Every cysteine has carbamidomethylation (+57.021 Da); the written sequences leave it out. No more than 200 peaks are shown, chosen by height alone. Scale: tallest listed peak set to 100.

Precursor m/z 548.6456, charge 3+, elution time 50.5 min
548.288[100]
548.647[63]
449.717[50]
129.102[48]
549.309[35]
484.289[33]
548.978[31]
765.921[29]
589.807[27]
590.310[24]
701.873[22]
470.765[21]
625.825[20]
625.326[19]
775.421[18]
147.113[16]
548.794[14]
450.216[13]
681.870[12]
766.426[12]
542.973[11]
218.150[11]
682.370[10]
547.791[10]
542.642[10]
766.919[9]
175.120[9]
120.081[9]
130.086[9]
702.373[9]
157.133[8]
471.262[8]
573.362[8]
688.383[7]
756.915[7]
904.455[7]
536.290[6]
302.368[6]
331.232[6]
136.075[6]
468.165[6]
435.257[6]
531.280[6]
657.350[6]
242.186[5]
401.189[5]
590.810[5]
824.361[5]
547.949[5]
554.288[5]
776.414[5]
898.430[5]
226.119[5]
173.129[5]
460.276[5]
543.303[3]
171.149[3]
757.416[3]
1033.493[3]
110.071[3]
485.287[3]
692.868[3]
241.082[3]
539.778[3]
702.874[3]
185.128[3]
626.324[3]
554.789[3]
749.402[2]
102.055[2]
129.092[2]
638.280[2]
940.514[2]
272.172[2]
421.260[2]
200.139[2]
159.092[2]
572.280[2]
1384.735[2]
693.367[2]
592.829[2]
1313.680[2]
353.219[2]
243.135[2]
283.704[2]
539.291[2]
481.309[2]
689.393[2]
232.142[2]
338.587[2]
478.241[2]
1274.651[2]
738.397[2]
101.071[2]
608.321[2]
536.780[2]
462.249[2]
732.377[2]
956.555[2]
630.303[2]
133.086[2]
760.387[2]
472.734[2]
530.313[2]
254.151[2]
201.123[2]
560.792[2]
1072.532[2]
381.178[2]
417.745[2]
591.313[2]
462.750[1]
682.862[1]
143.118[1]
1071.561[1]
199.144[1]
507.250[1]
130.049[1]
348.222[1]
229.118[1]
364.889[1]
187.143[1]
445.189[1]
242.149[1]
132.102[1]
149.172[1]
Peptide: LKKLQEESDLELAK
P(correct): 0.99
Other possibilities: none close
Modified residues: none
Chemical formula: C72H126N18O25
Calculated monoisotopic mass: 1642.9142 Da
Precursor mass error: +0.5 ppm
Explained intensity: 43%
Bonds covered: 12 of 13
From protein: Eukaryotic translation initiation factor 3 subunit J (EIF3J, O75822)
Residues the ladder does not order: L4-Q5
Annotation:
ion	m/z
Q immonium	101.071
E immonium	102.055
y1-H2O	129.102
y1-NH3	130.086
y1	147.113
y2-H2O	200.139
y2-NH3	201.123
y2	218.150
b2	242.186
y3	331.232
b7++	435.257
ESDL internal	445.189
y4	460.276
b9++	536.290
prec-H2O+++	542.642
prec-NH3+++	542.973
prec-NH3+++ isotope	543.303
prec+++	548.647
prec+++ isotope	548.978
prec+++ 2nd isotope	549.309
y10-H2O++	572.280
y5	573.362
b10++	592.829
b11++	657.350
y6	688.383
y12-H2O++	692.868
y12-H2O++ isotope	693.367
y12++	701.873
y12++ isotope	702.373
y12++ 2nd isotope	702.874
b13++	749.402
y13-H2O++	756.915
y13-H2O++ isotope	757.416
y13++	765.921
y13++ isotope	766.426
y7	775.421
y8	904.455
b8	956.555
y9	1033.493
b9	1071.561
y11	1274.651
b11	1313.680
y12-H2O	1384.735

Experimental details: The biological material was derived from Homo sapiens. Sample details: material: cultured breast cancer cells. Proteins were subjected to digestion with trypsin. Fragmentation = HCD.